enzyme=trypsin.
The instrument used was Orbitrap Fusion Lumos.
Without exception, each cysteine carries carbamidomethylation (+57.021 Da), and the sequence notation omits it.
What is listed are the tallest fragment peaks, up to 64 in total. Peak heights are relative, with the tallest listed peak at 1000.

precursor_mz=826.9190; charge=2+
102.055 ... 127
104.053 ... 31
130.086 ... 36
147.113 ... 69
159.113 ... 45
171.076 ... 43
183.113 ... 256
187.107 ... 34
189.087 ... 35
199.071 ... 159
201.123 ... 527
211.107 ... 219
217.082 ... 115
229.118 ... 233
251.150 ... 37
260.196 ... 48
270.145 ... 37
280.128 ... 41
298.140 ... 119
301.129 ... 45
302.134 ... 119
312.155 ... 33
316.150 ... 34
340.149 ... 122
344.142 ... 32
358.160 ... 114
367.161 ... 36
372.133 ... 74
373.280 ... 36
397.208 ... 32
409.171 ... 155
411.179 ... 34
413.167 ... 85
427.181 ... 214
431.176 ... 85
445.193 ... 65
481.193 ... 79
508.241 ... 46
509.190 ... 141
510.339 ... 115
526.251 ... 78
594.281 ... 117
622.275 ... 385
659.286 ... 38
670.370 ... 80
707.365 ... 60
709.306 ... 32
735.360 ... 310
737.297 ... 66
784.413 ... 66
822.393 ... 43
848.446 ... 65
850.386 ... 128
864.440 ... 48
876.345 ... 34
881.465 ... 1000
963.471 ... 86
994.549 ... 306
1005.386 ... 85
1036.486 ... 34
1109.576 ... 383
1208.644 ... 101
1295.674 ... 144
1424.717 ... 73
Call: EVESVDLPNCHLIK, probability 99%
Molecular formula: C71H117N19O24S | Calculated monoisotopic mass: 1651.8240 Da | Mass error: -0.3 ppm | Backbone bonds with an ion: 12 of 13 | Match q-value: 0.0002 | Precursor neutral mass: 1651.823 Da
Peak identities: 881.465 y7, 201.123 a2, 622.275 int. PNCHL, 1109.576 y9, 735.360 int. PNCHLI, 994.549 y8, 229.118 b2, 211.107 b2-H2O, 427.181 b4-H2O, 199.071 int. ES-H2O, 1295.674 y11, 509.190 int. PNCH, 102.055 a1, 340.149 b3-H2O, 298.140 int. VES-H2O, 302.134 int. SVD, 510.339 y4, 217.082 int. ES, 358.160 b3, 1208.644 y10, 431.176 int. ESVD, 670.370 y5, 526.251 b5-H2O, 372.133 int. PNC, 1424.717 y12, 147.113 y1, 784.413 y6, 445.193 b4, 260.196 y2, 864.440 y7-NH3, 159.113 int. SV-CO, 659.286 b6, 251.150 int. HL, 130.086 y1-NH3, 373.280 y3, 189.087 int. ES-CO, 411.179 int. CHL, 316.150 int. VES, 187.107 int. SV